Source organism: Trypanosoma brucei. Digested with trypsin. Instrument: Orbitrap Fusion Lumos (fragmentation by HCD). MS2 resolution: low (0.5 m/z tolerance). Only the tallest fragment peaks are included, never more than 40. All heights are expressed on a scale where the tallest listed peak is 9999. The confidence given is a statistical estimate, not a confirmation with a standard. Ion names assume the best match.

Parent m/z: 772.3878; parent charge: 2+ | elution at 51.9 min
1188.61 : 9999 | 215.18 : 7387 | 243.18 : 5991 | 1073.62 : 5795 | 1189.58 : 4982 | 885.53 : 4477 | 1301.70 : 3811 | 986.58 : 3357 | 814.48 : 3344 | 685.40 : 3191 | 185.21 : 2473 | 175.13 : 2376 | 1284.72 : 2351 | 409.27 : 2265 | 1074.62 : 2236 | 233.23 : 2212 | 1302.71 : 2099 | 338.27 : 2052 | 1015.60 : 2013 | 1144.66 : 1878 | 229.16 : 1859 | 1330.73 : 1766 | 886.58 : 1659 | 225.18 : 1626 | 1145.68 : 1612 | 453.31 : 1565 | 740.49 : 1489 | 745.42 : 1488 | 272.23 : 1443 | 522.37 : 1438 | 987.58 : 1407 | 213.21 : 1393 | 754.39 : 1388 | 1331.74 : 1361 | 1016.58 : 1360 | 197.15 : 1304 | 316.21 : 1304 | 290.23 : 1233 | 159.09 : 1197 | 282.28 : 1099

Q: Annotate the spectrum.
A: {"y1": 175.13, "a2": 215.18, "b2-H2O": 225.18, "b2": 243.18, "y2 or b3-H2O": 338.27, "y3": 409.27, "b4-H2O": 453.31, "y4": 522.37, "y5": 685.40, "y6": 814.48, "y7": 885.53, "y7 13C": 886.58, "y8": 986.58, "y8 13C": 987.58, "y9": 1073.62, "y9 13C": 1074.62, "y10": 1188.61, "y10 13C": 1189.58, "y11-NH3": 1284.72, "y11": 1301.70, "y11 13C": 1302.71}

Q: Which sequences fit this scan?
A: ELIDSTAEYIAYR
Probability: 0.99

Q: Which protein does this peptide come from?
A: Uncharacterized protein (Tb09.211.4400, Q38D71), residues 209 to 221.

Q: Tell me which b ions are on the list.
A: b2.

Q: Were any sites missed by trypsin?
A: None present.

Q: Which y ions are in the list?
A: y1, y3, y4, y5, y6, y7, y8, y9, y10 and y11.